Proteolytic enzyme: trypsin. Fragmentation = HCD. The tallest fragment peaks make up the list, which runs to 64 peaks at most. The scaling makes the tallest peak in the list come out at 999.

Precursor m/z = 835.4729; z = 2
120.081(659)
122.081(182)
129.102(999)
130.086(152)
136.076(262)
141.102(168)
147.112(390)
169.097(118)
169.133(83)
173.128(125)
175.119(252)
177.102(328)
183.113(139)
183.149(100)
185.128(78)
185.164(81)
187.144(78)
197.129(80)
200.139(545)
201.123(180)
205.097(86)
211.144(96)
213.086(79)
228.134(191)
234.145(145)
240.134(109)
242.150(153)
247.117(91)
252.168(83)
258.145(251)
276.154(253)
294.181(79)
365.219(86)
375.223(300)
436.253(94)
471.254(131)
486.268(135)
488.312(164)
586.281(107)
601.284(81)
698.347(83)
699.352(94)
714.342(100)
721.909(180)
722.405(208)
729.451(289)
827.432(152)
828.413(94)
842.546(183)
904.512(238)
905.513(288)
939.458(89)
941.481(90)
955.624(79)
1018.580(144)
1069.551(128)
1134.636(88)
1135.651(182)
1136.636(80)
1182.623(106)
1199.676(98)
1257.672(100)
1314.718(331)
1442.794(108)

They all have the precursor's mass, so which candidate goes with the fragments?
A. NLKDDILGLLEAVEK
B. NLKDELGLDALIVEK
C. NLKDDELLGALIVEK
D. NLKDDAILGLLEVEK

Choose C, NLKDDELLGALIVEK. The counts of b and y ions that match are 10 for A, 12 for B, 18 for C and 10 for D.

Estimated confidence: 99%
Matched peaks: 129.102 y1-H2O | 130.086 y1-NH3 | 147.112 y1 | 200.139 a2 | 228.134 b2 | 242.150 int LGA | 258.145 y2-H2O | 276.154 y2 | 375.223 y3 | 471.254 b4 | 488.312 y4 | 586.281 b5 | 721.909 y13²⁺ | 722.405 y13²⁺ M+1 | 729.451 y7 | 828.413 b7 | 842.546 y8 | 941.481 b8 | 955.624 y9 | 1069.551 b10 | 1182.623 b11 | 1199.676 y11 | 1314.718 y12 | 1442.794 y13